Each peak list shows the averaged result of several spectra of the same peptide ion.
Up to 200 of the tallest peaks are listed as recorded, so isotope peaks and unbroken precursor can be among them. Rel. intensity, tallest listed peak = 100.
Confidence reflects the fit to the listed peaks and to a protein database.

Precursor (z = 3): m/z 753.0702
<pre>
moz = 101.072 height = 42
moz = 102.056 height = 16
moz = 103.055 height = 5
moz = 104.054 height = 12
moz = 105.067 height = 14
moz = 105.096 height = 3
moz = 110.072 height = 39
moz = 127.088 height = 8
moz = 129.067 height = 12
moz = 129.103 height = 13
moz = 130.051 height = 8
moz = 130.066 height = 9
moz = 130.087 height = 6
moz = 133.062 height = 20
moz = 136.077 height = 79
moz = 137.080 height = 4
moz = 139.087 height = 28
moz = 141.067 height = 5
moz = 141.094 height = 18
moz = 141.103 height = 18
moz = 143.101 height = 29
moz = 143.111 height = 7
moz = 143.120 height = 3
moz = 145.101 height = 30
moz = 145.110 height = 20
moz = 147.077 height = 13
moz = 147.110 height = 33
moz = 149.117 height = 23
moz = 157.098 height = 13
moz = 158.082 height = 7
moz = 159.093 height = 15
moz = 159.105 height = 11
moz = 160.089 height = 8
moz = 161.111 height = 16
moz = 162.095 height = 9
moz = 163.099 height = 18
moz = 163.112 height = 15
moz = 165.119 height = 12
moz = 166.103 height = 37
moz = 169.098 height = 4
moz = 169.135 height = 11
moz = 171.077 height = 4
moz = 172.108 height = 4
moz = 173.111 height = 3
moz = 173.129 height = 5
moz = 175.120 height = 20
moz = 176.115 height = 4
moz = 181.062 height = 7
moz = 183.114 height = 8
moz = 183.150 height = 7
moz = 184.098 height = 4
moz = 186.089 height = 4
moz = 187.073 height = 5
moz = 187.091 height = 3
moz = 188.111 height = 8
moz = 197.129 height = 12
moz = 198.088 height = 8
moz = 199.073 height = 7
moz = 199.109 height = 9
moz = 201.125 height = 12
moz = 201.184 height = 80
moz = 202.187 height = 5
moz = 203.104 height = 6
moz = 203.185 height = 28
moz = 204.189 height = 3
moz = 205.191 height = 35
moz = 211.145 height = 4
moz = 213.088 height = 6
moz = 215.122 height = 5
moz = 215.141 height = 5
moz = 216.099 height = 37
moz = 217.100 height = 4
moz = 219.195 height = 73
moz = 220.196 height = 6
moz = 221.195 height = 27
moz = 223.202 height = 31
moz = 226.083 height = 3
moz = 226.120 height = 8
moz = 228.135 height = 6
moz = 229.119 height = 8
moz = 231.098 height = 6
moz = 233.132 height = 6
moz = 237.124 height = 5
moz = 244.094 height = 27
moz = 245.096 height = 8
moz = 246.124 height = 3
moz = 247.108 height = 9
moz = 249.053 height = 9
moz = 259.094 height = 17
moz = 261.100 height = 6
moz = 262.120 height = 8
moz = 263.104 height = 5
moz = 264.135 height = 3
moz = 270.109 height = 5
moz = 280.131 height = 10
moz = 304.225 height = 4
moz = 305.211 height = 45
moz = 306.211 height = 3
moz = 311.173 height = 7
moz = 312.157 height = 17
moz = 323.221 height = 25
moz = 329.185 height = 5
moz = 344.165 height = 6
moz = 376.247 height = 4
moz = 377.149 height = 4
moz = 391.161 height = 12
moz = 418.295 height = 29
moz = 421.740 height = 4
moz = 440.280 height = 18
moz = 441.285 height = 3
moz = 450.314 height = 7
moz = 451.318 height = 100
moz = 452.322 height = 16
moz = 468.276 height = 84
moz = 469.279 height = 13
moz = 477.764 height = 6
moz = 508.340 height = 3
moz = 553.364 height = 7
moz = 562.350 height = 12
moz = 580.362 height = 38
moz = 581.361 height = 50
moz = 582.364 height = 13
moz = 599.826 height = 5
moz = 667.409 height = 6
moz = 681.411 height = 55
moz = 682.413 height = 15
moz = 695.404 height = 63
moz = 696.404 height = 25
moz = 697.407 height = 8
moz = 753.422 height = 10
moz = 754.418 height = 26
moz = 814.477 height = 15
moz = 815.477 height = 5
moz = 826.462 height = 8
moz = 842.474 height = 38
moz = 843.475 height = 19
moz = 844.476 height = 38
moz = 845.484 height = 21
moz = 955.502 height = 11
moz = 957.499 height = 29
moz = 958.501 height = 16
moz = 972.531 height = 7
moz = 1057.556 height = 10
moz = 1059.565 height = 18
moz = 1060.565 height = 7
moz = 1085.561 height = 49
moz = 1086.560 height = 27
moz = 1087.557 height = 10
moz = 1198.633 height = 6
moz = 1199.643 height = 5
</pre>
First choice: (+304.21)-YLNFDQLSQYTEK(+304.21), high
PTMs: an iTRAQ 8-plex tag on the N-terminus and an iTRAQ 8-plex tag on K13
Chemical formula: C89[13C]14H157N23[15N]2O31
Calculated mass: 2256.1888 Da
Intensity explained: 45%
Bond coverage: 12 of 12
Assigned peaks:
mz,ion
101.072,immonium Q
102.056,immonium E
136.077,immonium Y
137.080,immonium Y 13C
305.211,intact tag
306.211,intact tag 13C
311.173,int(QLS-H2O)
329.185,int(QLS)
377.149,int(NFD)
391.161,int(FDQ)
440.280,a1
441.285,a1 13C
451.318,y1
452.322,y1 13C
468.276,b1
469.279,b1 13C
477.764,y5-H2O++
553.364,a2
562.350,y2-H2O
580.362,y2
581.361,b2
582.364,b2 13C
667.409,a3
681.411,y3
682.413,y3 13C
695.404,b3
696.404,b3 13C
697.407,b3 13C2
814.477,a4
815.477,a4 13C
826.462,y4-H2O
842.474,b4
843.475,b4 13C
844.476,y4
845.484,y4 13C
955.502,y5-NH3
957.499,b5
958.501,b5 13C
972.531,y5
1057.556,a6
1059.565,y6
1060.565,y6 13C
1085.561,b6
1086.560,b6 13C
1087.557,b6 13C2
1198.633,b7
1199.643,b7 13C

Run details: The material is from Escherichia coli. Fragment ions were generated by HCD.